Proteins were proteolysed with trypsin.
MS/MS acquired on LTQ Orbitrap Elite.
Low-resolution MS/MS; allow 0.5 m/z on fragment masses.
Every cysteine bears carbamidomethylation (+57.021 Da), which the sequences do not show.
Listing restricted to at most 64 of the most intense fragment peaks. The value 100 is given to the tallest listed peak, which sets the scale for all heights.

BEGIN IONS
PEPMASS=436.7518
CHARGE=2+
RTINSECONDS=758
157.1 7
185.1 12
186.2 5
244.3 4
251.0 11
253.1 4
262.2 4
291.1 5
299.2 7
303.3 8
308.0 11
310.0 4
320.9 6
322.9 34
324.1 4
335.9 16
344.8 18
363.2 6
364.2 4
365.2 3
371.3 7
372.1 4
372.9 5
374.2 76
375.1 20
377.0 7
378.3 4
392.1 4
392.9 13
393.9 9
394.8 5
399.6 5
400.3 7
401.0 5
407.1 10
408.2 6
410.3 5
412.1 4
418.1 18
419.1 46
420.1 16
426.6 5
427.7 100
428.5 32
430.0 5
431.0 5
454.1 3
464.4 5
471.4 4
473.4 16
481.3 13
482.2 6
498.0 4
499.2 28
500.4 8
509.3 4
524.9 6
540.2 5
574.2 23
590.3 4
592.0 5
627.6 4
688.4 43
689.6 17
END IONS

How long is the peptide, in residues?
8 residues long.

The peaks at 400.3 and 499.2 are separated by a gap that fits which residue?
Gap 98.9: valine (V), residue mass 99.1.

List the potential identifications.
LANTVAQR [98%]

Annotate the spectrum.
precursor-H2O²⁺ = 427.7, y3 = 374.2, y6 = 688.4, b5 = 499.2, y5 = 574.2, y3 13C = 375.1, y6²⁺ = 344.8, y6 13C = 689.6, y6-H2O²⁺ = 335.9, y4 = 473.4, b5-H2O = 481.3, b2 = 185.1, y2 = 303.3, b5 13C = 500.4, b3 = 299.2, b4 = 400.3

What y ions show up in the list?
y2, y3, y4, y5 and y6.